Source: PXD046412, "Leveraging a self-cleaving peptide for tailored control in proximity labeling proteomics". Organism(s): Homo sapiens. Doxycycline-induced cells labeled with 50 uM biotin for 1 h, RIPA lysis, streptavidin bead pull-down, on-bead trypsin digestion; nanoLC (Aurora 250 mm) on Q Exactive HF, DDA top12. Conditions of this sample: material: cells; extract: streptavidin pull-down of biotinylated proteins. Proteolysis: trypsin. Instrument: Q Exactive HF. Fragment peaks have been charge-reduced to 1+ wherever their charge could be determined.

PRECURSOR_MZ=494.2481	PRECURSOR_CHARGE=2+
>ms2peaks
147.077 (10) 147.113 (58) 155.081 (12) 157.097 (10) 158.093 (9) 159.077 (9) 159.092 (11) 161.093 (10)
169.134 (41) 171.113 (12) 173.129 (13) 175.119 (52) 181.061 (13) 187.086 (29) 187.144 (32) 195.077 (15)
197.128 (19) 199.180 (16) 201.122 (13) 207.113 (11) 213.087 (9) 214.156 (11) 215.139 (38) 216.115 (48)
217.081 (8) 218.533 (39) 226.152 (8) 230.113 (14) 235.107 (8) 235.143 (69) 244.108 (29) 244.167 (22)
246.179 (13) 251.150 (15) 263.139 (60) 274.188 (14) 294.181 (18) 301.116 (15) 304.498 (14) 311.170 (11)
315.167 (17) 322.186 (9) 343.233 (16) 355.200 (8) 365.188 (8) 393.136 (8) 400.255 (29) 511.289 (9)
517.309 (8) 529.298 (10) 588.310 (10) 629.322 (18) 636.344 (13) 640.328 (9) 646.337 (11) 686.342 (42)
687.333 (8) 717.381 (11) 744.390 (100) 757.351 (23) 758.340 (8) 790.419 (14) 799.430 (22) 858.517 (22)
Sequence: GWSQEGPVK
Probability: 99%
Formula: C44H66N12O14 | Cleavages seen: 6 of 8 | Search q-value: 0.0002 | Protein: 182 kDa tankyrase-1-binding protein (TNKS1BP1, Q9C0C2) | Taxon: Homo sapiens
Ion assignments:
744.390,y7+
147.113,y1+
216.115,a2+
400.255,y4+
244.108,b2+
343.233,y3+
246.179,y2+
159.092,immonium W
529.298,y5+
511.289,y5-H2O+
640.328,y6-NH3+